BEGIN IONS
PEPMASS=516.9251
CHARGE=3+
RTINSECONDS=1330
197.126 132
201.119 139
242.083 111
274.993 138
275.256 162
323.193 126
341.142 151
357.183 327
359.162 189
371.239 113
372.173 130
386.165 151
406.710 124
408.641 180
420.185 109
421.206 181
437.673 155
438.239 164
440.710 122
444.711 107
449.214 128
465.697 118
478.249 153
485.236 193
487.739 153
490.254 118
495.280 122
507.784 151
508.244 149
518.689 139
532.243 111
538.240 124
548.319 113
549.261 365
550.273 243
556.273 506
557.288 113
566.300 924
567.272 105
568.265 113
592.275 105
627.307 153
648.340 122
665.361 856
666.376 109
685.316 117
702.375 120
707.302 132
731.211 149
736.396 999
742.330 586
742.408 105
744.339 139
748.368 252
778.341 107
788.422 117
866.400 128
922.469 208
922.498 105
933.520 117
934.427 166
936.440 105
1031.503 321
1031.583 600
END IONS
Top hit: EQVQAADAAVQQYK [very high]
Formula: C66H105N19O24
Theoretical neutral mass: 1547.7580 Da
Share of listed intensity explained: 45%
From protein: non-specific protein-tyrosine kinase (CCNA_00163, A0A0H3C4L4)
Organism: Caulobacter vibrioides
Measured neutral mass: 1547.753 Da
Order not shown by the fragments: E1-V3, Q12-K14
Fragment ions:
357.183 → b3
386.165 → internal-QAAD
421.206 → y3-NH3
438.239 → y3
485.236 → b4
549.261 → y4-NH3
556.273 → b5
566.300 → y4
627.307 → b6
648.340 → y5-NH3
665.361 → y5
736.396 → y6
742.330 → b7
866.400 → b9-H2O
922.469 → y8

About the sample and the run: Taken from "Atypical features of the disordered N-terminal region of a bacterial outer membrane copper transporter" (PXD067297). Sample organism: Caulobacter vibrioides NA1000. The digest was prepared with trypsin. Source instrument: timsTOF Pro.